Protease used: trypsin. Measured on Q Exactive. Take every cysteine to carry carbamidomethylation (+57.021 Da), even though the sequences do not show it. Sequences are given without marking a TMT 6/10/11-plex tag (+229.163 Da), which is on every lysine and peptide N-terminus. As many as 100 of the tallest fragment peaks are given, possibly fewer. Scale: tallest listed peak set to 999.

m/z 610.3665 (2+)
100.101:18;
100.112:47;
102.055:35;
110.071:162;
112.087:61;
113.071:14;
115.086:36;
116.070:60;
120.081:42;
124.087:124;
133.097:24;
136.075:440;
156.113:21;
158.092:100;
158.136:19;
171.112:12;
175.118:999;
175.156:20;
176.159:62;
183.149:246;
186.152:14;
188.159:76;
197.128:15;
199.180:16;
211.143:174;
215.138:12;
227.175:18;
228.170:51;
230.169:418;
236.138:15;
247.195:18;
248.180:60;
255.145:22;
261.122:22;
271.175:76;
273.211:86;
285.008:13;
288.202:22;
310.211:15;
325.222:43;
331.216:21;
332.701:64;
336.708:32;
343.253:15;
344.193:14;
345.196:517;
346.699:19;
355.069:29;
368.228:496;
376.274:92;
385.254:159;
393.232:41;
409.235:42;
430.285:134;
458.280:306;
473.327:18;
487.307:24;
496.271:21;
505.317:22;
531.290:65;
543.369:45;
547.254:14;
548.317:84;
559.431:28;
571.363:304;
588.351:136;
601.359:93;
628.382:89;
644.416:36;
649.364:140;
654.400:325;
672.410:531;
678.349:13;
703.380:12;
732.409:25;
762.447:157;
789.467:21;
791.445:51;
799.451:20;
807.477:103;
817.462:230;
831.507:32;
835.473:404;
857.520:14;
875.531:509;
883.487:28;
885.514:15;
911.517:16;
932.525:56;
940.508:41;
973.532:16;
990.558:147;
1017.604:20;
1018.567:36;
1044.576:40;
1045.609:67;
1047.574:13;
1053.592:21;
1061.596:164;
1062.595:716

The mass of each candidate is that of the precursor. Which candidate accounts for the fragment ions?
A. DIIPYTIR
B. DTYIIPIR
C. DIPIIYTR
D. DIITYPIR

Answer: D (DIITYPIR).

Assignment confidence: 0.99
Peak identities:
mz,ion
175.118,y(1)
288.202,y(2)
385.254,y(3)
548.317,y(4)
649.364,y(5)
762.447,y(6)
875.531,y(7)
345.196,b(1)
458.280,b(2)
571.363,b(3)
672.410,b(4)
835.473,b(5)
932.525,b(6)
1045.609,b(7)
158.092,y(1)-NH3
271.175,y(2)-NH3
368.228,y(3)-NH3
531.290,y(4)-NH3
857.520,y(7)-H2O
654.400,b(4)-H2O
817.462,b(5)-H2O
430.285,a(2)
543.369,a(3)
644.416,a(4)
807.477,a(5)
601.359,parent-H2O++
183.149,PI-CO internal
197.128,IT-H2O internal
199.180,II-CO internal
211.143,PI internal
215.138,IT internal
227.175,II internal
261.122,YP internal
112.087,imm R-NH3
136.075,imm Y
230.169,cleaved tag